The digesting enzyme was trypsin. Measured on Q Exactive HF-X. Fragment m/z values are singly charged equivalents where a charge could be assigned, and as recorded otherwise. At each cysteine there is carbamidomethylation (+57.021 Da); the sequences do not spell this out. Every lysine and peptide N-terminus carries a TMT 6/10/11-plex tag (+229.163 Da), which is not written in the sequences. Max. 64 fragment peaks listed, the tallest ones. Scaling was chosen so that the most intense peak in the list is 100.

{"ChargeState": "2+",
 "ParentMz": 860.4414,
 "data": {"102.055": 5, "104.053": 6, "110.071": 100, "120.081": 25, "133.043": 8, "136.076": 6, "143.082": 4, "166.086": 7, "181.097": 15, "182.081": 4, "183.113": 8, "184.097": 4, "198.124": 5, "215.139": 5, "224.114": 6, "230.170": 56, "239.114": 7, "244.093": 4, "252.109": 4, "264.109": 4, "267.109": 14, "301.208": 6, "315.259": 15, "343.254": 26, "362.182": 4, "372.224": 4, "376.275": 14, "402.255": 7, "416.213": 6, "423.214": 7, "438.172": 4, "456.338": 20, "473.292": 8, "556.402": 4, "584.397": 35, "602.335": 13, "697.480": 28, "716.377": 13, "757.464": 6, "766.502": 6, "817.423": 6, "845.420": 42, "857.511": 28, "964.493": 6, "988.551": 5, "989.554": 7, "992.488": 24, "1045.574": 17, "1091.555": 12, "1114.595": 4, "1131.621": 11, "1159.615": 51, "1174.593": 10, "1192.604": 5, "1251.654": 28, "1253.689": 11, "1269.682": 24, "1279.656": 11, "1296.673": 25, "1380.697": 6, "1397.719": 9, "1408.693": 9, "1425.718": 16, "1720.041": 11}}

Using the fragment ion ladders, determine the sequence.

Precursor at m/z 860.4414 and 2+, hence neutral mass 1718.868 Da.

The b series goes from the N-terminus, and its starting value is a proton (1.007):
b1 343.254: +342.247 = L/I with the terminal +229.16
b2 456.338: +113.084 = L/I
b3 584.397: +128.059 = Q
b4 697.480: +113.083 = L/I
b5 857.511: +160.031 = C(+57.02)
b6 988.551: +131.040 = M
b7 1045.574: +57.023 = G
b8 1159.615: +114.041 = N
b9 1296.673: +137.058 = H
b10 1425.718: +129.045 = E
Delta (MH+ - H2O - last b): 276.15 = perhaps L/I + Y (order unknown)

Partial sequence: LLQLCMGNHE{276.15}. Read L as L or I.

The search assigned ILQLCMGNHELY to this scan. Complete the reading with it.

276.15: LY, 276.147 by calculation
Whole peptide: calculated 1718.869 Da, measured 1718.868.

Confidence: very high, 99%
Annotation:
182.081  y1
343.254  b1
456.338  b2
584.397  b3
697.480  b4
857.511  b5
988.551  b6
1045.574  b7
1159.615  b8
1296.673  b9
1425.718  b10
1279.656  b9-17
1408.693  b10-17
315.259  a1
556.402  a3
1131.621  a8
1397.719  a10
224.114  int. NH-28
239.114  int. HE-28
252.109  int. NH
267.109  int. HE
438.172  int. GNHE
102.055  immonium E
104.053  immonium M
110.071  immonium H
133.043  immonium C(cam)
136.076  immonium Y
230.170  intact tag